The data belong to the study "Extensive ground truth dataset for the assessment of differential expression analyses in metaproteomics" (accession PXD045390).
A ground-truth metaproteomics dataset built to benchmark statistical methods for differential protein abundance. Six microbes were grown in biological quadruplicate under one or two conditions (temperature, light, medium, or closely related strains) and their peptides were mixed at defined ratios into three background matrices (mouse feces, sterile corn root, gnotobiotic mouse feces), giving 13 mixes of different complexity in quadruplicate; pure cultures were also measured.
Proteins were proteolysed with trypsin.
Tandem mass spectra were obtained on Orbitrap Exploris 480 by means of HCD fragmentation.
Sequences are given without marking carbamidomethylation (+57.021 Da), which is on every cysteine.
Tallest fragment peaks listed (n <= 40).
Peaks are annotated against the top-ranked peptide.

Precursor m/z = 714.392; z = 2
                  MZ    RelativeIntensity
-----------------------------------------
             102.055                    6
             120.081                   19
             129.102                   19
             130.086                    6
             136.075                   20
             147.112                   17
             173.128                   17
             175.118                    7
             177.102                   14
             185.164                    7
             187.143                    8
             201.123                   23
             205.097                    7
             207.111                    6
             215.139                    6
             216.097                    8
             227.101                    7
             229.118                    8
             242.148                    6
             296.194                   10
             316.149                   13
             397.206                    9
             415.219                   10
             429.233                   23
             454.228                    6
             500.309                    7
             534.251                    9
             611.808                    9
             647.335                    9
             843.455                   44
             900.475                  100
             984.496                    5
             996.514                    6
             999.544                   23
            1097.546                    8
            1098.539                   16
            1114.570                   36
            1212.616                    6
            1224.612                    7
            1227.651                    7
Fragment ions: 147.112 is y1 +K, 534.251 is y5, 647.335 is y6 +I, 843.455 is y8 +PV, 900.475 is y9 +G, 999.544 is y10 +V, 1114.570 is y11 +D, 1227.651 is y12 +I, 201.123 is b2 +LS, 429.233 is b4 +ID, 129.102 is y1-H2O, 130.086 is y1-NH3, 1097.546 is y11-NH3, 296.194 is b3-H2O, 173.128 is a2, 229.118 is int(ID), 316.149 is int(SID), 415.219 is int(SIDV)
Proposed sequence: LSIDVGPVINDSAK [99%]
Mods: none; Elemental formula: C62H106N16O22; Theoretical neutral mass: 1426.7668 Da; Matched intensity: 67%; Precursor neutral mass: 1426.769 Da